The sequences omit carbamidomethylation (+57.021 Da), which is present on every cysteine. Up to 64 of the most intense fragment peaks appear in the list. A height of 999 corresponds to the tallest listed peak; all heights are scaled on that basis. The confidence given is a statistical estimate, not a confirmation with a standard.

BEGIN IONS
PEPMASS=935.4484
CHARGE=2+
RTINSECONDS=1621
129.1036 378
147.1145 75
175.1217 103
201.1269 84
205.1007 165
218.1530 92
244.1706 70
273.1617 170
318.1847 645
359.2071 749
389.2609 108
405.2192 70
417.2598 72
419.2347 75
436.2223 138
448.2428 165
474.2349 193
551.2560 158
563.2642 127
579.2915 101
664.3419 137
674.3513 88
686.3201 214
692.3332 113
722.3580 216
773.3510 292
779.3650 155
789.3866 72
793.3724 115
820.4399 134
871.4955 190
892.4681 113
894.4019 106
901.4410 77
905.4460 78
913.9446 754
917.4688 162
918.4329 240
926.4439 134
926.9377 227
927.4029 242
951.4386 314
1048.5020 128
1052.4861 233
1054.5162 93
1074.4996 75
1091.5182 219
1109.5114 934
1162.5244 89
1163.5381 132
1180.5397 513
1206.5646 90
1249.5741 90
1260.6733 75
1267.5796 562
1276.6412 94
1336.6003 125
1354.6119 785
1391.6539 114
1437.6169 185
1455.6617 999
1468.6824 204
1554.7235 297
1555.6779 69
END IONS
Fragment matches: y1+ +R (175.1217); y3+ +PS (359.2071); y4+ +D (474.2349); y6+ +PD (686.3201); y7+ +S (773.3510); y9+ +FK(carb) (1091.5182); y10+ +D (1206.5646); b3+ +SGK (273.1617); b4+ +Y (436.2223); b5+ +D (551.2560); b6+ +L (664.3419); b7+ +D (779.3650); b8+ +F (926.4439); y9-NH3+ (1074.4996); parent-NH3++ (926.9377)
Ranked matches: {"SGKYDLDFK(carb)SPDDPSR": "85%"}
PTMs: carbamylation on K9
Mass error: +15.1 ppm
Share of listed intensity explained: 22%
Bond coverage: 11 of 15
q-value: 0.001
Protein: Alpha-enolase (ENO1, P06733)
Residues: 254-269
Organism: Homo sapiens

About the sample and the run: organism=Homo sapiens. Sample conditions: strain: HK-2; material: cells. Digestion protease: trypsin. Spectra were acquired by HCD fragmentation; the instrument was Q Exactive.